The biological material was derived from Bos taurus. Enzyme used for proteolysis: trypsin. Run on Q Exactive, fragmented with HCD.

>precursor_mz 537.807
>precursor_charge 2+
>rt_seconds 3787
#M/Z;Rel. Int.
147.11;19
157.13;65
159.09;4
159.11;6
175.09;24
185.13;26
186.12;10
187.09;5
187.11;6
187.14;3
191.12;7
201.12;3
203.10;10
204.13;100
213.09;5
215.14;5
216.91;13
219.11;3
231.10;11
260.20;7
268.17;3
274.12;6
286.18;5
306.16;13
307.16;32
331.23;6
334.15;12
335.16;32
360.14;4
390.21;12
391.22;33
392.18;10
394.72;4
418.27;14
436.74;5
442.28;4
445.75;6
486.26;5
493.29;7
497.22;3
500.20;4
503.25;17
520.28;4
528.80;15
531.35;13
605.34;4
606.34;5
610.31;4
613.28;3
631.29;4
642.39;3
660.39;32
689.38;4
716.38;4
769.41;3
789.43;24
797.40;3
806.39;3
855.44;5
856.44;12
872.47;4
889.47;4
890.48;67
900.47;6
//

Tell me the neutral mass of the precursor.
That works out to 1073.599 Da: (m/z − 1.00728) × 2.

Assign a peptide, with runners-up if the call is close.
ALTEELSALK (high)

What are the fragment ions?
147.11 -> y1 +K, 260.20 -> y2 +L, 331.23 -> y3 +A, 418.27 -> y4 +S, 531.35 -> y5 +L, 660.39 -> y6 +E, 789.43 -> y7 +E, 890.48 -> y8 +T, 445.75 -> y8^2, 185.13 -> b2 +AL, 286.18 -> b3 +T, 642.39 -> y6-H2O, 872.47 -> y8-H2O, 436.74 -> y8-H2O^2, 493.29 -> y9-H2O^2, 268.17 -> b3-H2O, 797.40 -> b8-H2O, 157.13 -> a2, 528.80 -> p-H2O^2, 187.14 -> int LT-CO, 201.12 -> int LS, 203.10 -> int TE-CO, 213.09 -> int TE-H2O, 215.14 -> int LT, 231.10 -> int TE, 360.14 -> int TEE

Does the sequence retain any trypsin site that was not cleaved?
None were missed.